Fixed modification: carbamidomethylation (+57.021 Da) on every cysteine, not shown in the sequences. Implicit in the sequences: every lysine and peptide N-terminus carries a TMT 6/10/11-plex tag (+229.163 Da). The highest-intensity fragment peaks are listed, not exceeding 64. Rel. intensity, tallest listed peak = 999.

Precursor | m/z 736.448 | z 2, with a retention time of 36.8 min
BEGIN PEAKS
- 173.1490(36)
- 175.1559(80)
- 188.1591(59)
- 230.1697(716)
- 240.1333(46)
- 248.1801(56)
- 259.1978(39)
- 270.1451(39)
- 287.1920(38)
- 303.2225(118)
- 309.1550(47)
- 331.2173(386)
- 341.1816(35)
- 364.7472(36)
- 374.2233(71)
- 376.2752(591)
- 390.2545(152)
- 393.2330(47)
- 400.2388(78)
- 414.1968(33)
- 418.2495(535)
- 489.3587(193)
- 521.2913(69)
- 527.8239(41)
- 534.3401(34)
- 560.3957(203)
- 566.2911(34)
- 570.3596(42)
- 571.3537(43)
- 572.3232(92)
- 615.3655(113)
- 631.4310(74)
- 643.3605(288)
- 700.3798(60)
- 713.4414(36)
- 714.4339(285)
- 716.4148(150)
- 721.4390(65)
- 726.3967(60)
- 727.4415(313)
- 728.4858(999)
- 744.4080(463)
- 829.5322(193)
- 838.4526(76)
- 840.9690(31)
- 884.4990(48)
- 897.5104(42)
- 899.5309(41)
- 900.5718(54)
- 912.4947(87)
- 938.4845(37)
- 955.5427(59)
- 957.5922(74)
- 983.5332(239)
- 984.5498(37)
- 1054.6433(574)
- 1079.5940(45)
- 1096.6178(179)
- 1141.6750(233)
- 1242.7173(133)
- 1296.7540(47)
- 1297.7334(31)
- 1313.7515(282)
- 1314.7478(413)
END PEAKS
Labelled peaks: cleaved tag 230.1697, int PAA 240.1333, int ATP 270.1451, a1+ 303.2225, b1+ 331.2173, int ATPA 341.1816, y5++ 364.7472, y1+ 376.2752, a2+ 390.2545, b2-H2O+ 400.2388, b2+ 418.2495, y2+ 489.3587, y9++ 527.8239, y3+ 560.3957, b4+ 572.3232, a5+ 615.3655, y4+ 631.4310, b5+ 643.3605, a6+ 716.4148, b6-H2O+ 726.3967, precursor-H2O++ 727.4415, y5+ 728.4858, b6+ 744.4080, y6+ 829.5322, a8+ 884.4990, y7+ 900.5718, b8+ 912.4947, a9+ 955.5427, y8+ 957.5922, b9+ 983.5332, y9+ 1054.6433, b10+ 1096.6178, y10+ 1141.6750
Putative peptide: TSPGATPAAIK (near certain, 99%)
Mods: only the fixed ones; Chemical formula: C60[13C]8H116N14[15N]2O19; Intensity explained: 76%; Bond coverage: 10 of 10; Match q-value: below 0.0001; Organism: Felis catus

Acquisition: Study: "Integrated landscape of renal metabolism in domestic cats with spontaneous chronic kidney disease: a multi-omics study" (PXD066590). The specimen is from Felis catus. The protein sample was treated with trypsin for digestion. Mass spectrometer used: Orbitrap Fusion Lumos.